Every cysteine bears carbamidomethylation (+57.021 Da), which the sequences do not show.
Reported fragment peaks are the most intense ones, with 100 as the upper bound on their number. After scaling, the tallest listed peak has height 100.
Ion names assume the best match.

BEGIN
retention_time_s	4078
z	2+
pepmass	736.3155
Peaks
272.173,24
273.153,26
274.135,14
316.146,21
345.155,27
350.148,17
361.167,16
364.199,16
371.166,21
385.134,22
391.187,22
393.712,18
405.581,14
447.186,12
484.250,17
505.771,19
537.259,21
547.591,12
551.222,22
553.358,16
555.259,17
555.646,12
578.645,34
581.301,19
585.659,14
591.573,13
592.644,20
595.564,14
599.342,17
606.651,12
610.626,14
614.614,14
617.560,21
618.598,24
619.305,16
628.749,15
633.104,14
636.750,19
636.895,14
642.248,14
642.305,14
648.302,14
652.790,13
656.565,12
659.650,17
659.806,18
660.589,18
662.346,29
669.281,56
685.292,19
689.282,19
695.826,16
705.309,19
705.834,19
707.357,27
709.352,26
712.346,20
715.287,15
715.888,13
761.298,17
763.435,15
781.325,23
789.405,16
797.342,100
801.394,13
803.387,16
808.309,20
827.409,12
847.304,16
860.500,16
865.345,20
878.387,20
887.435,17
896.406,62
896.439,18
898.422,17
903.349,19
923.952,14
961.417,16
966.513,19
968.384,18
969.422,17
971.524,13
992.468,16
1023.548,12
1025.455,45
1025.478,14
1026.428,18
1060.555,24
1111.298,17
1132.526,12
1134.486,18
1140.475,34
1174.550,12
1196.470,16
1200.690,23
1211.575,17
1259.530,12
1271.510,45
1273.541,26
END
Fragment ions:
| m/z | ion |
|---|---|
| 669.281 | y5 |
| 797.342 | y6 |
| 896.406 | y7 |
| 1025.455 | y8 |
| 1140.475 | y9 |
| 1271.510 | y10 |
| 447.186 | b4 |
Candidate peptides:
1) SIMDEVQDFMEK | 0.99
PTMs: none
Formula: C62H98N14O23S2
Precursor mass error: -14.0 ppm
Matched intensity: 18%
Backbone bonds with an ion: 6 of 11
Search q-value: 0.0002
Neutral mass: 1470.616 Da
Peptide ends: one end was not made by the enzyme
Order not fixed by the main ion series: S1-I2, D8-K12

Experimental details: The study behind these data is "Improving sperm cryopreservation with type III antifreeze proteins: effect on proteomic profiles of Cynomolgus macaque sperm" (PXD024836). Sample conditions: organism: Macaca fascicularis; material: sperm. Cleavage enzyme: trypsin. MS instrument: timsTOF Pro.